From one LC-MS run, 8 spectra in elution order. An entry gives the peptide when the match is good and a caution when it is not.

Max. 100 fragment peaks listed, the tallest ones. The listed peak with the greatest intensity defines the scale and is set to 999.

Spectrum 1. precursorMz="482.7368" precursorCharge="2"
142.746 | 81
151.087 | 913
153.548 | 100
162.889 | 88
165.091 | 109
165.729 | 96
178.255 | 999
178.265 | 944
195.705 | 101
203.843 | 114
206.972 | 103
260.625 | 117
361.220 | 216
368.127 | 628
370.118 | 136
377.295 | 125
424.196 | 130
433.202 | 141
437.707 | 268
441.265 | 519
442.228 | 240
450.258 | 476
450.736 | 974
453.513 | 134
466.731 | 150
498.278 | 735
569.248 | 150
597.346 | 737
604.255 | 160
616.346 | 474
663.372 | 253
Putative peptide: M[Oxidation]GYVHRSV - fairly high
Elemental formula: C41H65N13O12S
Bonds covered: 4 of 7
Protein's organism: Homo sapiens
Measured neutral mass: 963.459 Da
Matched peaks: 450.736 = p-CH4SO++, 597.346 = y5, 498.278 = y4, 368.127 = b3, 361.220 = y3, 604.255 = b5, 424.196 = b7++

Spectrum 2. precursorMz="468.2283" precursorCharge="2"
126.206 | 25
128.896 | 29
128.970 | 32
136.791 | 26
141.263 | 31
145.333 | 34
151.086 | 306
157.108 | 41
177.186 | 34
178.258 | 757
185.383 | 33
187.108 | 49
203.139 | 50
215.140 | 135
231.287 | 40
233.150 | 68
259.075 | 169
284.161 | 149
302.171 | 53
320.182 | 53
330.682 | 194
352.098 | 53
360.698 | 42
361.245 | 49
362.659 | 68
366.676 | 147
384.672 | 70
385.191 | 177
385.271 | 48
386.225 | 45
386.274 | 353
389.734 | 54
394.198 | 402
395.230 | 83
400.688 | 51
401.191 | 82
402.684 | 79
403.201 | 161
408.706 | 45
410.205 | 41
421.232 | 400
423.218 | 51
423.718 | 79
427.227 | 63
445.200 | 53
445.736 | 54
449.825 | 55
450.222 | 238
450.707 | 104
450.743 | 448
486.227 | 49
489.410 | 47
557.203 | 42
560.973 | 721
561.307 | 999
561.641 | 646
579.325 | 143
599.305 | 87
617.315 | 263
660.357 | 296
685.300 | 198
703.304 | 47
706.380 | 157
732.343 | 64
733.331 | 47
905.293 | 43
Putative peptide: unknown
Measured neutral mass: 934.442 Da

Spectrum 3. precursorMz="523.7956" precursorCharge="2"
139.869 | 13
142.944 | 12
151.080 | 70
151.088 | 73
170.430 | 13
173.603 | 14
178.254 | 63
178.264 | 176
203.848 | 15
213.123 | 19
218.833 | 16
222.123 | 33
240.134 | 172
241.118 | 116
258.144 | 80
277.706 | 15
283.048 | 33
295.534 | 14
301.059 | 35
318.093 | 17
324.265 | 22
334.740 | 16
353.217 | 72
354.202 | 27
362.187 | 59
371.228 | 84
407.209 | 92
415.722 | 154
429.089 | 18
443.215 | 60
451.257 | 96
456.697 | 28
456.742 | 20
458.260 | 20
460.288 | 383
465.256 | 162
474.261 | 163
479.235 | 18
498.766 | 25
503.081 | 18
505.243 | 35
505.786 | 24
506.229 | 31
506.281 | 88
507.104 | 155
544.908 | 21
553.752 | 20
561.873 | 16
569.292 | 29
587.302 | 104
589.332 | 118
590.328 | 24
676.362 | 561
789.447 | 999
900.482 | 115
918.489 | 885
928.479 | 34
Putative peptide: KEISESRVV - high
Elemental formula: C44H79N13O16
Bonds covered: 7 of 8
Protein's organism: Homo sapiens
Measured neutral mass: 1045.577 Da
Matched peaks: 789.447 = y7, 918.489 = y8, 676.362 = y6, 460.288 = y4, 240.134 = b2-H2O, 465.256 = b8++, 415.722 = b7++, 589.332 = y5, 241.118 = b2-NH3, 900.482 = y8-H2O, 587.302 = b5, 407.209 = b7-NH3++, 371.228 = b3, 258.144 = b2, 353.217 = b3-H2O, 569.292 = b5-H2O, 354.202 = b3-NH3, 458.260 = b4, 456.742 = b8-NH3++

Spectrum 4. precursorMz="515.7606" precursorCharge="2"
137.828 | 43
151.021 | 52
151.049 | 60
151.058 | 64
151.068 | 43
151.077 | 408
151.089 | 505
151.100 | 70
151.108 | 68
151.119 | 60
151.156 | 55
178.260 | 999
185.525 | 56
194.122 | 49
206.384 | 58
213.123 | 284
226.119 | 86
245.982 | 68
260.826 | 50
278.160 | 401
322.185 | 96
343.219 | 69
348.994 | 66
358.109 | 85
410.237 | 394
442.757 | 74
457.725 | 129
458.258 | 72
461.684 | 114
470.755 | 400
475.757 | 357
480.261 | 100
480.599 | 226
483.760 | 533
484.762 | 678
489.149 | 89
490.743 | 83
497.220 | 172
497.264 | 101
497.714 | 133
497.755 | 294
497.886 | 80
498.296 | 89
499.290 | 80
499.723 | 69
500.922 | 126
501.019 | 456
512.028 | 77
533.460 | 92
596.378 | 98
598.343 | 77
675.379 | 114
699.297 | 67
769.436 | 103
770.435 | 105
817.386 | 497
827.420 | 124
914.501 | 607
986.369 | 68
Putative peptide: none found
Measured neutral mass: 1029.507 Da

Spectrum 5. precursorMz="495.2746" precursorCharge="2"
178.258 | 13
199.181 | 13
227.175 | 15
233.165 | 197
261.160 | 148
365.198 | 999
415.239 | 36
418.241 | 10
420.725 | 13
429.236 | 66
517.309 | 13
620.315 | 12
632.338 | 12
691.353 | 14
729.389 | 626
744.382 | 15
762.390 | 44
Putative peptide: FIPDGRVSV - fairly high
Elemental formula: C45H72N12O13
Bonds covered: 3 of 8
Protein's organism: Homo sapiens
Measured neutral mass: 988.535 Da
Matched peaks: 365.198 = y7++, 729.389 = y7, 233.165 = a2, 261.160 = b2, 517.309 = y5, 632.338 = y6

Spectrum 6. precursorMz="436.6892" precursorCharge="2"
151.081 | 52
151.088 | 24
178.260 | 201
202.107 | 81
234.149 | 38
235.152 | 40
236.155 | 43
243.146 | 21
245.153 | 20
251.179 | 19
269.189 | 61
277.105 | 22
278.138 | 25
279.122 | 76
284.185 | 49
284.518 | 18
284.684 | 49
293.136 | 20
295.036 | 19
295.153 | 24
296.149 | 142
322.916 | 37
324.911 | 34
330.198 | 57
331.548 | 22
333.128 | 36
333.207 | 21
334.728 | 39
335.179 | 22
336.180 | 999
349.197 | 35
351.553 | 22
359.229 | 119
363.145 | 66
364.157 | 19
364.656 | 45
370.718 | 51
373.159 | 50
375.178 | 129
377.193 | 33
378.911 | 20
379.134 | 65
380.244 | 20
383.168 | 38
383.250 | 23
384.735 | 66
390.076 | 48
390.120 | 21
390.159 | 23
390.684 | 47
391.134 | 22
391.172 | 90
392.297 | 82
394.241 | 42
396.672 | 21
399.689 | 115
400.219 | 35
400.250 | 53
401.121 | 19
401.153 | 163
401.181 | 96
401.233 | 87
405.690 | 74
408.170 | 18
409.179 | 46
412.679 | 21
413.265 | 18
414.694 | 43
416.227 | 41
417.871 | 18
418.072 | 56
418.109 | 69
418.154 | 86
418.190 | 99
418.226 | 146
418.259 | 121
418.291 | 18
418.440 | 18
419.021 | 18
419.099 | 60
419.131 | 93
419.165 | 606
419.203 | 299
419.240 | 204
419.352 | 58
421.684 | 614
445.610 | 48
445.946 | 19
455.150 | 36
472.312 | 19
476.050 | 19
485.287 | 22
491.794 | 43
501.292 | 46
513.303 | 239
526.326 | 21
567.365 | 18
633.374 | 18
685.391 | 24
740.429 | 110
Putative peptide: unknown
Measured neutral mass: 871.364 Da

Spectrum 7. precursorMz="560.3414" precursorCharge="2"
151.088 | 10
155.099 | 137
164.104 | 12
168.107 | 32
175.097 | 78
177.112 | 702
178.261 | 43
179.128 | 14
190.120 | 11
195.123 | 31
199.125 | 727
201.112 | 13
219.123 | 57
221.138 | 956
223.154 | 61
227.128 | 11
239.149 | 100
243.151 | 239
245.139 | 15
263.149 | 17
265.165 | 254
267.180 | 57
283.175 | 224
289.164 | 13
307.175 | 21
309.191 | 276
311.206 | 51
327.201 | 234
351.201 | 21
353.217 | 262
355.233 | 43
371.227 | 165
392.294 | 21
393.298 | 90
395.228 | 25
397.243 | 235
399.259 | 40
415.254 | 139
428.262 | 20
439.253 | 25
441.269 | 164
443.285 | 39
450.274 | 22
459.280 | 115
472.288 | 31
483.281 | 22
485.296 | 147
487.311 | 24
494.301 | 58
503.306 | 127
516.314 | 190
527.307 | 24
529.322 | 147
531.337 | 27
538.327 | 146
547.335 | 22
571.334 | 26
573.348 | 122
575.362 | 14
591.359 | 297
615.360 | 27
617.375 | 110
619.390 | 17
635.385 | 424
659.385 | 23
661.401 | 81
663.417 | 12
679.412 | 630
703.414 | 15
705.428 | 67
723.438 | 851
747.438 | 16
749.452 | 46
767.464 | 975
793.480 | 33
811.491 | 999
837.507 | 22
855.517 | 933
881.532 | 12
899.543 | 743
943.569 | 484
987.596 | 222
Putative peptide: no peptide assigned
Measured neutral mass: 1118.668 Da

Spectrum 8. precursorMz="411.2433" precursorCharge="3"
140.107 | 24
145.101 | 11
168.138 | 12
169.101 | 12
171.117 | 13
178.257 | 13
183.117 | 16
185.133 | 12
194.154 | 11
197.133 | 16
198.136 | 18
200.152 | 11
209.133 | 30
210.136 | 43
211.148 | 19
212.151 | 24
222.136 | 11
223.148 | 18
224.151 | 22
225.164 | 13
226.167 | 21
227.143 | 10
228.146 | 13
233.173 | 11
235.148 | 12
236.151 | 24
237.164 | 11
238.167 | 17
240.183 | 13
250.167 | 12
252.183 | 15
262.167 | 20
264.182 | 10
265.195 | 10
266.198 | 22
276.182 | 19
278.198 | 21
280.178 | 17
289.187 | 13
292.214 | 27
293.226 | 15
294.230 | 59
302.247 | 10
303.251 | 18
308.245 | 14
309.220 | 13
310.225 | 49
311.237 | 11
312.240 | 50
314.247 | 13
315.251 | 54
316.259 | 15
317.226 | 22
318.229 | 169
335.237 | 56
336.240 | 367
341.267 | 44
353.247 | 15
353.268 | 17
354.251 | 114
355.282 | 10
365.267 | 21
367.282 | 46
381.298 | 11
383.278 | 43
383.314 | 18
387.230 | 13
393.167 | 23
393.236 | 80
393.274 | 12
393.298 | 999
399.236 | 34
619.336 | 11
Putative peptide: not identified
Measured neutral mass: 1230.708 Da

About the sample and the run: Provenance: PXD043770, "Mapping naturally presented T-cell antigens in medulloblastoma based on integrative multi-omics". The sample was taken from Homo sapiens. The sample: material: brain tumor tissue; clinical group: medulloblastoma; extract: HLA class I immunoprecipitation (W6/32). No digest: the peptides were measured without adding a protease. Fragment spectra were generated by CID and measured on Orbitrap Fusion Lumos.